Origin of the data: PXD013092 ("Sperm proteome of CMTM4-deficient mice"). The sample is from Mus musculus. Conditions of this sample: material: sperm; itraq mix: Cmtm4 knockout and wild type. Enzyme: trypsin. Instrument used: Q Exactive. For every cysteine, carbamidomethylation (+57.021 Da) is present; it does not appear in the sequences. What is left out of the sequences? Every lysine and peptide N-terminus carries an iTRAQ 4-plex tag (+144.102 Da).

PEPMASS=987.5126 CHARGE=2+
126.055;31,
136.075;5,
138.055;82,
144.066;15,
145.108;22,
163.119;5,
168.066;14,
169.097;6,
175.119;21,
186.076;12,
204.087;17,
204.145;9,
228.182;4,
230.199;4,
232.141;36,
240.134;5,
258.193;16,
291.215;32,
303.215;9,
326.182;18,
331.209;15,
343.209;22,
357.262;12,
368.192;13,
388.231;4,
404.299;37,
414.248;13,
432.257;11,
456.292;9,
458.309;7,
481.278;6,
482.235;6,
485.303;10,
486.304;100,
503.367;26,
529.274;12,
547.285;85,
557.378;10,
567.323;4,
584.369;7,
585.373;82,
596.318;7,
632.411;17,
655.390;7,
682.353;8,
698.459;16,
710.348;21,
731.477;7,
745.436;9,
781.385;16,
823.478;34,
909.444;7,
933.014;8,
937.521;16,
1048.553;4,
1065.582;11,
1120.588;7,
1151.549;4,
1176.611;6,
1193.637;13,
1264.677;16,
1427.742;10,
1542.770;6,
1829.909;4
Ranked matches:
  SVTDYAQQNPAAQLPAR (confidence 99%)
Molecular formula: C82[13C]3H136N25[15N]O28
Theoretical neutral mass: 1973.0088 Da
Matched intensity: 45%
Cleavages seen: 13 of 16
From protein: Unconventional myosin-VI (Myo6, E9PVU0)
Location: 1123-1139
Species: Mus musculus
Order not shown by the fragments: P10-A11, A12-Q13, P15-A16
Assigned peaks:
126.055;31 <?>,
136.075;5 <imm Y>,
138.055;82 <?>,
144.066;15 <?>,
145.108;22 <intact tag>,
163.119;5 <?>,
168.066;14 <?>,
169.097;6 <?>,
175.119;21 <y1>,
186.076;12 <?>,
204.087;17 <?>,
204.145;9 <a1>,
228.182;4 <?>,
230.199;4 <?>,
232.141;36 <b1>,
240.134;5 <int(PAA)>,
258.193;16 <?>,
291.215;32 <?>,
303.215;9 <a2>,
326.182;18 <y3-NH3>,
331.209;15 <b2>,
343.209;22 <y3>,
357.262;12 <?>,
368.192;13 <int(PAAQ)>,
388.231;4 <?>,
404.299;37 <?>,
414.248;13 <b3-H2O>,
432.257;11 <b3>,
456.292;9 <y4>,
458.309;7 <?>,
481.278;6 <int(PAAQL)>,
482.235;6 <?>,
485.303;10 <?>,
486.304;100 <?>,
503.367;26 <?>,
529.274;12 <b4-H2O>,
547.285;85 <b4>,
557.378;10 <?>,
567.323;4 <y5-NH3>,
584.369;7 <?>,
585.373;82 <?>,
596.318;7 <?>,
632.411;17 <?>,
655.390;7 <y6>,
682.353;8 <a5>,
698.459;16 <?>,
710.348;21 <b5>,
731.477;7 <?>,
745.436;9 <?>,
781.385;16 <b6>,
823.478;34 <y8>,
909.444;7 <b7>,
933.014;8 <?>,
937.521;16 <y9>,
1048.553;4 <y10-NH3>,
1065.582;11 <y10>,
1120.588;7 <?>,
1151.549;4 <b9>,
1176.611;6 <y11-NH3>,
1193.637;13 <y11>,
1264.677;16 <y12>,
1427.742;10 <y13>,
1542.770;6 <y14>,
1829.909;4 <?>